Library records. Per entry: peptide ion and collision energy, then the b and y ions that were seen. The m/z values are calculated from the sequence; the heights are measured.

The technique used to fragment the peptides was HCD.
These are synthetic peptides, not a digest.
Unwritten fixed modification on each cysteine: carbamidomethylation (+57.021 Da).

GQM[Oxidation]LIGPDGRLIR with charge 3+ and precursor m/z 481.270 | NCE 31
175.119 11 y1
186.087 26 b2
288.203 1 y2
307.708 55 y5^2
333.123 15 b3
401.287 2 y3
413.748 10 y7^2
442.259 100 y8^2
446.207 6 b4
498.801 74 y9^2
555.343 71 y10^2
559.291 1 b5
614.410 4 y5
628.861 57 y11^2

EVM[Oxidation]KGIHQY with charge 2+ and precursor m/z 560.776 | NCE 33
182.081 51 y1
229.118 49 b2
310.140 55 y2
373.203 8 y6^2
376.154 12 b3
406.210 47 b7^2
446.721 22 y7^2
447.199 100 y3
470.239 20 b8^2
496.255 6 y8^2
560.283 10 y4
561.270 12 b5

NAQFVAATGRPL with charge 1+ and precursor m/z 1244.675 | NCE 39
186.087 16 b2
229.155 37 y2
314.146 100 b3
385.256 4 y3
442.277 7 y4
461.214 53 b4
543.325 3 y5
560.283 14 b5
631.320 8 b6
685.399 3 y7
784.468 2 y8
931.536 3 y9
1016.527 16 b10
1113.580 2 b11
1130.632 3 y11

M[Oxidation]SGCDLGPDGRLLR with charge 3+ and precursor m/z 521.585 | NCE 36
175.119 35 y1
235.075 14 b2
288.203 2 y2
307.708 97 y5^2
365.222 3 y6^2
401.287 11 y3
413.748 17 y7^2
442.259 82 y8^2
498.801 100 y9^2
556.315 50 y10^2
614.410 15 y5
636.330 22 y11^2
664.841 39 y12^2
708.357 26 y13^2
883.511 2 y8

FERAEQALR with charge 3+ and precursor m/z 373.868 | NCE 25
175.119 12 y1
180.124 1 y3^2
217.113 2 b3^2
252.632 1 b4^2
277.118 3 b2
288.203 14 y2
317.153 6 b5^2
359.240 31 y3
381.182 4 b6^2
422.243 38 y7^2
433.219 3 b3
486.765 100 y8^2
504.257 3 b4
616.341 1 y5
633.299 15 b5
687.378 2 y6
761.358 4 b6